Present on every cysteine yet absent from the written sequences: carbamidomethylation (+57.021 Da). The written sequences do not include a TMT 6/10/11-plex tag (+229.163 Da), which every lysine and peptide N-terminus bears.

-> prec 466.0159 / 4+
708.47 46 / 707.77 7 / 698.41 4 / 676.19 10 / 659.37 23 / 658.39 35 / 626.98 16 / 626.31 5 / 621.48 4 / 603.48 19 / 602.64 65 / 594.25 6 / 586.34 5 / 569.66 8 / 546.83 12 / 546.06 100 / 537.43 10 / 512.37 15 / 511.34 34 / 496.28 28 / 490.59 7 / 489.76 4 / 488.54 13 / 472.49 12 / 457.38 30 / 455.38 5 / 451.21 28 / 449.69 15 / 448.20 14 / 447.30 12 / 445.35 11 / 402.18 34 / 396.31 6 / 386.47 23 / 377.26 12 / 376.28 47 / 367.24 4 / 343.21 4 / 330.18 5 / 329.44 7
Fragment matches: 376.28 -> y_1+, 447.30 -> y_2+, 488.54 -> y_6++, 546.06 -> y_7++, 602.64 -> y_8++, 402.18 -> y_8+++, 676.19 -> y_9++, 451.21 -> y_9+++, 343.21 -> b_1+, 511.34 -> b_3+, 658.39 -> b_4+, 569.66 -> b_8++, 626.31 -> b_9++, 707.77 -> b_10++, 377.26 -> y_1+ 13C, 512.37 -> b_3+ 13C
Suggested sequence: LPAFLDNHNYAK (99%)
Mods: only the fixed ones
Theoretical neutral mass: 1860.0300 Da
Mass error: +2.4 ppm
Backbone bonds with an ion: 9 of 11
Protein match: Ubiquitin carboxyl-terminal hydrolase BAP1 (BAP1, Q92560)
Residues: 357-368
Order taken from the database: P2-A3, N7-H8

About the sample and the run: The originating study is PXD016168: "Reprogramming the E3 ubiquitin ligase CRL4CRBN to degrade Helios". The sample was sourced from Homo sapiens. The peptides result from digestion with trypsin. Measured on Orbitrap Fusion Lumos (CID). Fragment m/z values are accurate only to about 0.5.